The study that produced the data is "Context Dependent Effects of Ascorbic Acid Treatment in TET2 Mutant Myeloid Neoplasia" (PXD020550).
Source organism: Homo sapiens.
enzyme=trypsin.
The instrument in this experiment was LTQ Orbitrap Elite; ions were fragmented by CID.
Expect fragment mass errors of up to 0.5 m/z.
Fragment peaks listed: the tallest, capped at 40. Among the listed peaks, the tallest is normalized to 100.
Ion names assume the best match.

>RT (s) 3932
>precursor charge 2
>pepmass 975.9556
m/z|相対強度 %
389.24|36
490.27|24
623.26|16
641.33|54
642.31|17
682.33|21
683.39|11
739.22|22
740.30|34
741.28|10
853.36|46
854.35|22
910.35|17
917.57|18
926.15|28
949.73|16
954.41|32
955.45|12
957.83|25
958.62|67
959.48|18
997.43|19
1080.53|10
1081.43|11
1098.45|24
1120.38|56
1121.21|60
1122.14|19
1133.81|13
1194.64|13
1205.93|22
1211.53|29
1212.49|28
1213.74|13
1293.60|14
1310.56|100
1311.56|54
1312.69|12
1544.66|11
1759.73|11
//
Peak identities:
389.24	y3
490.27	y4
641.33	y5
740.30	y6
954.41	y8
739.22	b6
910.35	b8
997.43	b9
1211.53	b11
1310.56	b12
623.26	y5-H2O
1080.53	y10-H2O
1293.60	b12-NH3
1544.66	b14-H2O
1759.73	b16-NH3
853.36	y7 or b7
1081.43	b10-NH3 or y10-NH3
1098.45	b10 or y10
642.31	y5 iso1
741.28	y6 iso1
955.45	y8 iso1
1311.56	b12 iso1
Plausible peptides:
- DLHNMQNGSTLVC(+47.98)TLTR (90%)
Modified residues: trioxidation on C13
Monoisotopic mass: 1949.8935 Da
Precursor mass error: +1.6 ppm
Cleavages seen: 7 of 16
Source protein: Methylcytosine dioxygenase TET2 (TET2, Q6N021)
Protein positions: 1384-1400
Species: Homo sapiens